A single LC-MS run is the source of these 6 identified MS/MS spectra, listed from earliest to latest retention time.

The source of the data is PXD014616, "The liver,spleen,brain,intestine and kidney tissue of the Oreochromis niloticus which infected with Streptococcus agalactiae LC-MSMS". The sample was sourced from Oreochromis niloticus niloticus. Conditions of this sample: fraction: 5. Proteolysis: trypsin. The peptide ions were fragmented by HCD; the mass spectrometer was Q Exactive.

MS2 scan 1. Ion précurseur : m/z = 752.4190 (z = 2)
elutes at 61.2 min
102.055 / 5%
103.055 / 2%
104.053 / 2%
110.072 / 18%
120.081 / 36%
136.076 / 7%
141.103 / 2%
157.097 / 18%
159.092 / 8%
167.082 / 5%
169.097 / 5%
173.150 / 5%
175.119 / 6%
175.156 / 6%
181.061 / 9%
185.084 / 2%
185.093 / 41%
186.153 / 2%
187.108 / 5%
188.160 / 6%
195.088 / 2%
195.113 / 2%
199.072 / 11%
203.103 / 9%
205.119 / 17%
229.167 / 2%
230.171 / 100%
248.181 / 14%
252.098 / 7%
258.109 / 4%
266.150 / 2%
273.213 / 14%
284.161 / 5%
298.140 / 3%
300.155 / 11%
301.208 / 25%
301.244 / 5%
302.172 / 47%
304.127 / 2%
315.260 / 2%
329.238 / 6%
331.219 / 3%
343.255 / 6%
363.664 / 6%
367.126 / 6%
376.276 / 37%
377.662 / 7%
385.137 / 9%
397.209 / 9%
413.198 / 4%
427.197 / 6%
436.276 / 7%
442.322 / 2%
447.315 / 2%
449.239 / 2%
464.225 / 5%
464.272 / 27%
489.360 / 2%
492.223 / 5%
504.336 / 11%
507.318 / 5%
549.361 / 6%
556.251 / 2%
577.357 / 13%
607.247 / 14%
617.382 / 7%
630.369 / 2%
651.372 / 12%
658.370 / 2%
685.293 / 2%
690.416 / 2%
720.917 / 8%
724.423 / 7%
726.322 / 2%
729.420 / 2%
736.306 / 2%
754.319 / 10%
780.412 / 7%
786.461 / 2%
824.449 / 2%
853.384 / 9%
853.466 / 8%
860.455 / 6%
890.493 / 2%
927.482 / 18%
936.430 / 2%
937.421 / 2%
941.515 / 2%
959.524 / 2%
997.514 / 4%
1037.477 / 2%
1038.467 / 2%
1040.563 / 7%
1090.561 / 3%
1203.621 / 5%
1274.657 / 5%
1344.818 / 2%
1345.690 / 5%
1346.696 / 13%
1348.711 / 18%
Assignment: (tmt)-AYIFEGSMK(tmt), 99%
Bond coverage: 7 of 8
Residues the ladder does not order: G6-S7
Interpreted peaks:
ion	m/z
cleaved tag	230.171
y1	376.276
immonium F	120.081
b2	464.272
b1	301.208
y6	927.482
a1	273.213
b3	577.357
y4	651.372
b5	853.466
b4	724.423
y5	780.412
a2	436.276
immonium Y	136.076
y7	1040.563
a3	549.361
immonium E	102.055
y8	1203.621
y2	507.318
b7	997.514
immonium M	104.053

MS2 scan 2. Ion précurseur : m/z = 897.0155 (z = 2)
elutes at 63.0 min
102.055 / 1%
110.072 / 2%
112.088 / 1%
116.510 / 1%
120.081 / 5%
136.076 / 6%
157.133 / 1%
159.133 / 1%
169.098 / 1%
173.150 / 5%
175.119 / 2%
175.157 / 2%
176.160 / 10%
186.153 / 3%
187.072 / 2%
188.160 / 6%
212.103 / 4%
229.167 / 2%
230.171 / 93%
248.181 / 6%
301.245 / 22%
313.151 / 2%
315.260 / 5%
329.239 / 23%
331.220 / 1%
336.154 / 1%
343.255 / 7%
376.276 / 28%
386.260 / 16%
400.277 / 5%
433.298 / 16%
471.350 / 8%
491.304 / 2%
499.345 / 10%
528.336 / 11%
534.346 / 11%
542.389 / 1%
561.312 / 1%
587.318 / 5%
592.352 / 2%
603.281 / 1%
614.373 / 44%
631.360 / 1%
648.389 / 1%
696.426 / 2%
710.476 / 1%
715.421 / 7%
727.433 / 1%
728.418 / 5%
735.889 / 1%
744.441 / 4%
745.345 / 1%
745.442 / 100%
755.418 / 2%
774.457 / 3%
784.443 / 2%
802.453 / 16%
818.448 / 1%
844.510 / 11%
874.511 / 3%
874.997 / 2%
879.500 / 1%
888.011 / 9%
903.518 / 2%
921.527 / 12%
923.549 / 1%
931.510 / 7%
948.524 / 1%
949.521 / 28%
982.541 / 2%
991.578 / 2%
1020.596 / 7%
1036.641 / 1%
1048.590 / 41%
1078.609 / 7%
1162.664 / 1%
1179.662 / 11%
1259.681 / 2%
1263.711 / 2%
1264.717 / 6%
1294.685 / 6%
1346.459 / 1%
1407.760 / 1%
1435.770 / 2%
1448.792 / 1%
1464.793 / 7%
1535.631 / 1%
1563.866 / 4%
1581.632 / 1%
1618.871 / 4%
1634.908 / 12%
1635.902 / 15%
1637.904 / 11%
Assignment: (tmt)-VGLDTSFVPNTGK(tmt), 99%
Bond coverage: 12 of 12
Residues the ladder does not order: none
Interpreted peaks:
ion	m/z
y5	745.442
cleaved tag	230.171
b4	614.373
b8	1048.590
y1	376.276
b7	949.521
b1	329.239
a1	301.245
y2	433.298
b6	802.453
b2	386.260
a7	921.527
y9	1179.662
y3	534.346
y6	844.510
b3	499.345
precursor-H2O 2+	888.011
a3	471.350
y12	1464.793
b7-H2O	931.510
b5	715.421
a8	1020.596
y8	1078.609
y10	1294.685
y5-NH3	728.418
immonium F	120.081
internal PN	212.103
a6	774.457
y7	991.578
internal PNT	313.151
b10	1259.681
b6-H2O	784.443
y4-NH3	631.360
y5-H2O	727.433
y4	648.389
y11	1407.760
internal TSF	336.154
Further peaks fit a co-eluting peptide: (tmt)-LGQPAINIYTDK(tmt) (2+), giving b2 400.277, y2 491.304, b3 528.336, y3 592.352, b5 696.426, y4 755.418, b7 923.549, y6 982.541, b8 1036.641, y9 1263.711, y11 1448.792

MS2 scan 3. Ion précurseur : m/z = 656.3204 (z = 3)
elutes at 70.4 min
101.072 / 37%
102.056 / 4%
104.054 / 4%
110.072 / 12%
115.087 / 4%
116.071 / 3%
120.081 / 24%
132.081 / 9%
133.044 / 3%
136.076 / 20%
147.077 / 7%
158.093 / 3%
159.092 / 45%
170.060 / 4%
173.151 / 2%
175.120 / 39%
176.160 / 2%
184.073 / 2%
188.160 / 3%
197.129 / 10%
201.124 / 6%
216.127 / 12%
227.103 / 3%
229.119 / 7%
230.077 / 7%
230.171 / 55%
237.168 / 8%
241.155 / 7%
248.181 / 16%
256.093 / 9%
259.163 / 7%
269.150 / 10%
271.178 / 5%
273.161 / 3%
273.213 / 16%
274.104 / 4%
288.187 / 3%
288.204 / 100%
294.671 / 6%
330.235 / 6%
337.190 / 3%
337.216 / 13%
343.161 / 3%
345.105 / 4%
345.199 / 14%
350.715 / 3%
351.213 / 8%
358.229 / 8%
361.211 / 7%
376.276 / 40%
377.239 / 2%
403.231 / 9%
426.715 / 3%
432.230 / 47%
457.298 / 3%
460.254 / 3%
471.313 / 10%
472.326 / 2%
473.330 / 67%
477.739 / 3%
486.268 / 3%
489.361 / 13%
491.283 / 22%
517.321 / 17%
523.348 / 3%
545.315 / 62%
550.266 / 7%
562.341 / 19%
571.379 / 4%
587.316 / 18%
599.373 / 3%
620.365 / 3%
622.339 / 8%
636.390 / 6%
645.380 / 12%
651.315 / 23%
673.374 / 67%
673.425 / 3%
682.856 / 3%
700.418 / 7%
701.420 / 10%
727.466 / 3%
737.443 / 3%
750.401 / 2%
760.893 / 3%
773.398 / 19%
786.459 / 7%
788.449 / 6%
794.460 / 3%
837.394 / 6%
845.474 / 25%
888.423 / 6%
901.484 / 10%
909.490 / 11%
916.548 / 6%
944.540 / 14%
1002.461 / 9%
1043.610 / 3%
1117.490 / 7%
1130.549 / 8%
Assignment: (tmt)-DSLQIDNDWTM(ox)DIR, 99%
Bond coverage: 12 of 13
Residues the ladder does not order: N7-D8
Interpreted peaks:
ion	m/z
y2	288.204
b4	673.374
b3	545.315
cleaved tag	230.171
b2	432.230
immonium W	159.092
y1	175.120
immonium Q	101.072
y5	651.315
y6-CH4SO	773.398
y5-CH4SO	587.316
a3	517.321
b1	345.199
a4	645.380
b6	901.484
y3	403.231
y8-CH4SO	1002.461
b8	1130.549
y9-CH4SO	1117.490
y4	550.266
b5	786.459
y7-CH4SO	888.423
y6	837.394
y2-NH3	271.178
internal DND	345.105
immonium M	104.054
y1-NH3	158.093
y4-CH4SO	486.268
internal IDN	343.161

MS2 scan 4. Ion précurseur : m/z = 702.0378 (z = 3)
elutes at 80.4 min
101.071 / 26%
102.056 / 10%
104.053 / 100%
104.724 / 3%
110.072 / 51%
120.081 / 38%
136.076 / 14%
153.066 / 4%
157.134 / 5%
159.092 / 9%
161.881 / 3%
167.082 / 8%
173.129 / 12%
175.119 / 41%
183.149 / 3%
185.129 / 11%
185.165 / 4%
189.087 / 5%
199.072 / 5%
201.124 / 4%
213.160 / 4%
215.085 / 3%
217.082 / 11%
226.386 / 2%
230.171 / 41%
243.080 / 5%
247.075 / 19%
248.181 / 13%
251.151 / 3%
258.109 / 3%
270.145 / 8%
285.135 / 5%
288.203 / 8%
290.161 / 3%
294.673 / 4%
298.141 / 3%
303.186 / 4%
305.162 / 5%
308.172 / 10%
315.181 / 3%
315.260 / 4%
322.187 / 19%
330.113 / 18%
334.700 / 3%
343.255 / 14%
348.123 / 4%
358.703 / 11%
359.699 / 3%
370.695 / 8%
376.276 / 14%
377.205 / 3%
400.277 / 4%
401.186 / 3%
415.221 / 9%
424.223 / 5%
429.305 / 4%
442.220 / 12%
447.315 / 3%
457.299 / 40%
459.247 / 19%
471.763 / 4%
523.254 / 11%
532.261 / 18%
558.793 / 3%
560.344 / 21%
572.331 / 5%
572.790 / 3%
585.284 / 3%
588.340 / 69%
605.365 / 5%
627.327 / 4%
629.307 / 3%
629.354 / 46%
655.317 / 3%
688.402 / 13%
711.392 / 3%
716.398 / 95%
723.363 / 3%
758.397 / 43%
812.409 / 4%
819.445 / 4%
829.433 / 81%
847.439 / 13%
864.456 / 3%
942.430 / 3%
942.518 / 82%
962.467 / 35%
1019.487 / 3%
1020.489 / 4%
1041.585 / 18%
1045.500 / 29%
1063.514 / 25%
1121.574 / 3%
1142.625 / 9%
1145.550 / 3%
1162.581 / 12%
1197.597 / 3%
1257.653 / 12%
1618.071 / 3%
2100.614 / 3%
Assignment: (tmt)-IGGMQMDTVLAEGLHFR, 99%
Bond coverage: 16 of 16
Residues the ladder does not order: none
Interpreted peaks:
ion	m/z
immonium M	104.053
b5	716.398
y8	942.518
y7	829.433
b4	588.340
immonium H	110.072
y5	629.354
y6	758.397
y1	175.119
cleaved tag	230.171
b3	457.299
immonium F	120.081
b7	962.467
b8-H2O	1045.500
immonium Q	101.071
b8	1063.514
a4	560.344
y3	459.247
y2	322.187
internal MD	247.075
y9	1041.585
internal MDT-H2O	330.113
b1	343.255
b6	847.439
a5	688.402
internal TV-CO	173.129
b9	1162.581
y3-NH3	442.220
y11	1257.653
internal DT	217.082
internal LA	185.129
internal GLH	308.172
immonium E	102.056
y10	1142.625
y7 2+	415.221
y6-H2O 2+	370.695
internal DT-CO	189.087
internal LA-CO	157.134
internal HF	285.135
y4	572.331
y2-NH3	305.162
internal DT-H2O	199.072
y7-NH3	812.409
internal VL-CO	185.165
a3	429.305
a6	819.445
internal TV	201.124
b2	400.277
y8 2+	471.763
a1	315.260
internal MDT	348.123
internal VL	213.160
y5 2+	315.181
internal AEG	258.109
b9-NH3	1145.550
internal LH	251.151

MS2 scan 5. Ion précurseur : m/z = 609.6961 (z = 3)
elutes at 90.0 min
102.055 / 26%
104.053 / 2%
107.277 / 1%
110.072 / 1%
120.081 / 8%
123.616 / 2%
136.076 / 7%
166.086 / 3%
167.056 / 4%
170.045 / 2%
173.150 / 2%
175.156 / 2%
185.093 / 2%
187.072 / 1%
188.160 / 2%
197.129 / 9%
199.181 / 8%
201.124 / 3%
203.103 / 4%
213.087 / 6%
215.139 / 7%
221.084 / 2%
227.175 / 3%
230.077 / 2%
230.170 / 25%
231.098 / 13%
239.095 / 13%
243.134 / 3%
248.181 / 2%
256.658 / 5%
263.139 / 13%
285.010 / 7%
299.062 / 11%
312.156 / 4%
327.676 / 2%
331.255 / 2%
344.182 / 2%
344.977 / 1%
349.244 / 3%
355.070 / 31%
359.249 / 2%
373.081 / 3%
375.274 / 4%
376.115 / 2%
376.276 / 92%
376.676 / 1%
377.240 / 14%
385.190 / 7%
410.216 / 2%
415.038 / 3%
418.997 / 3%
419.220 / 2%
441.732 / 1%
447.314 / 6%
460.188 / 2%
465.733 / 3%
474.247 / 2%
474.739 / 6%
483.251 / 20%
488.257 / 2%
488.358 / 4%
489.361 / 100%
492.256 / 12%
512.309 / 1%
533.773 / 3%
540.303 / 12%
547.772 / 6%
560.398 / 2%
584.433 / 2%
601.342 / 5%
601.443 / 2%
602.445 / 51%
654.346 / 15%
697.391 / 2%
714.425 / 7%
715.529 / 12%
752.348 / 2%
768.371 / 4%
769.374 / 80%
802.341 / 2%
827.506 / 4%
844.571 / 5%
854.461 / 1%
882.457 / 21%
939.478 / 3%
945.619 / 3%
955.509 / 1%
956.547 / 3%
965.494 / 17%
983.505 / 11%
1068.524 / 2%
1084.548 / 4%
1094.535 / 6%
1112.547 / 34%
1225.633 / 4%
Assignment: (tmt)-FYNDLTEILLK(tmt), 99%
Bond coverage: 10 of 10
Residues the ladder does not order: none
Interpreted peaks:
ion	m/z
y2	489.361
y1	376.276
b4	769.374
y3	602.445
b7	1112.547
immonium E	102.055
cleaved tag	230.170
b5	882.457
b6-H2O	965.494
b3	654.346
b1	377.240
internal TE	231.098
b2	540.303
y4	715.529
b6	983.505
internal LT-H2O	197.129
immonium F	120.081
internal IL-CO	199.181
internal LT	215.139
immonium Y	136.076
internal TE-H2O	213.087
b7-H2O	1094.535
y5	844.571
a7	1084.548
b8	1225.633
internal TE-CO	203.103
internal IL	227.175
a1	349.244
y6	945.619
internal EI	243.134
internal LTE	344.182
internal ND	230.077
b4-NH3	752.348
y1-NH3	359.249
y3-H2O	584.433
a5	854.461
a2	512.309
a6	955.509

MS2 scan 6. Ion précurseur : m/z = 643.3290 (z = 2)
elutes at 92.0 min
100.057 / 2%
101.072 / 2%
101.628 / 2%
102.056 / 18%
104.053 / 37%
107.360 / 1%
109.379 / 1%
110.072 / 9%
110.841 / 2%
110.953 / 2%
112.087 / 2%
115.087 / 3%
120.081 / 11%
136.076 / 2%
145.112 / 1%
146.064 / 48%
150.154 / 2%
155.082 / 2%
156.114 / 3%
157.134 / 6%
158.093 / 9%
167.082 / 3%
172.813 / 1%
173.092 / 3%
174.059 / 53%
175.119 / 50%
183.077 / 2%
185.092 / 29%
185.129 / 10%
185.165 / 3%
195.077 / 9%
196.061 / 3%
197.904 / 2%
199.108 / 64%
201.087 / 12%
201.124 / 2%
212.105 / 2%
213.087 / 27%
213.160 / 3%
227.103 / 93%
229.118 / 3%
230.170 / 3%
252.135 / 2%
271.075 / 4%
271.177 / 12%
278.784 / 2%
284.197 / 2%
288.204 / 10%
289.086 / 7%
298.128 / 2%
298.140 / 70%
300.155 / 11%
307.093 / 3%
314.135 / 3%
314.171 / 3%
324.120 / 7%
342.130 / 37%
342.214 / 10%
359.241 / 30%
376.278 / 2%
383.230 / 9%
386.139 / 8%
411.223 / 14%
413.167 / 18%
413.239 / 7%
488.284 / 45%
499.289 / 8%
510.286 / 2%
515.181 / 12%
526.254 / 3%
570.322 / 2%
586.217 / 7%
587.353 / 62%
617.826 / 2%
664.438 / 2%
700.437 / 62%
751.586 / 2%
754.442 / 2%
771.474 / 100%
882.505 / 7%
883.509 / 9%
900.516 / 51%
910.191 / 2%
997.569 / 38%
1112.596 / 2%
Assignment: (ac)-MDPEALVEALR, 99%
Bond coverage: 10 of 10
Residues the ladder does not order: none
Interpreted peaks:
ion	m/z
y7	771.474
internal PE	227.103
internal PEA	298.140
internal PE-CO	199.108
y5	587.353
y6	700.437
b1	174.059
y8	900.516
y1	175.119
a1	146.064
y4	488.284
y9	997.569
immonium M	104.053
internal DPE	342.130
y3	359.241
internal DP-CO	185.092
internal DP	213.087
immonium E	102.056
internal DPEA	413.167
internal PEAL	411.223
b4	515.181
internal EA	201.087
y2-NH3	271.177
internal VEA	300.155
y2	288.204
y3-NH3	342.214
internal AL	185.129
y1-NH3	158.093
b3	386.139
y9 2+	499.289
b5	586.217
b2	289.086
internal DPE-H2O	324.120
internal EALV	413.239
y8-H2O	882.505
internal AL-CO	157.134
b2-H2O	271.075
internal LV-CO	185.165
internal EAL	314.171
internal EA-CO	173.092
internal LV	213.160
internal VE	229.118
immonium R-NH3	112.087
internal ALV	284.197
internal EA-H2O	183.077
y10	1112.596
internal VE-CO	201.124
y7-NH3	754.442
y5-NH3	570.322